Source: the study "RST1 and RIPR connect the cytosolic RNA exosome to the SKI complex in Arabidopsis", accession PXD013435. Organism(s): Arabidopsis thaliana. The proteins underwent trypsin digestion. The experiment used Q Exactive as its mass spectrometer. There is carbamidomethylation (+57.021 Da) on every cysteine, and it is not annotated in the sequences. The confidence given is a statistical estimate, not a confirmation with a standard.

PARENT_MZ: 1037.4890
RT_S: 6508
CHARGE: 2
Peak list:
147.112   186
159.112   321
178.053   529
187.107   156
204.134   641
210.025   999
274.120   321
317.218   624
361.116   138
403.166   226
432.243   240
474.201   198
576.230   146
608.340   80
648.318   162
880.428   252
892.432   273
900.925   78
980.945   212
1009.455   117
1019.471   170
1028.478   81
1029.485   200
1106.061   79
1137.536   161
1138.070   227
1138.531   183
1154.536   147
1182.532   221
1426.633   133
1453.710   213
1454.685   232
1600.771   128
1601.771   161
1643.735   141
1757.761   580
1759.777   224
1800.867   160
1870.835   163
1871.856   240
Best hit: ICEAFGANRYPFSEDLGK - very strong
Mass error: +0.4 ppm
Matched intensity: 59%
Bond coverage: 12 of 17
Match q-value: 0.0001
Measured neutral mass: 2072.963 Da
Marked peaks: y2 at 204.134, y3 at 317.218, b15 at 1757.761, b2 at 274.120, y8 at 892.432, y4 at 432.243, b3 at 403.166, b10 at 1182.532, y13 at 1453.710, y17++ at 980.945, b4 at 474.201, y1 at 147.112, b9 at 1019.471, b16 at 1870.835, y6 at 648.318, y14 13C at 1601.771, y16 at 1800.867, y2-NH3 at 187.107, a10 at 1154.536, int. PFSED at 576.230, int. CEA at 361.116, b12 at 1426.633, y14 at 1600.771, precursor-H2O++ at 1028.478, y16++ at 900.925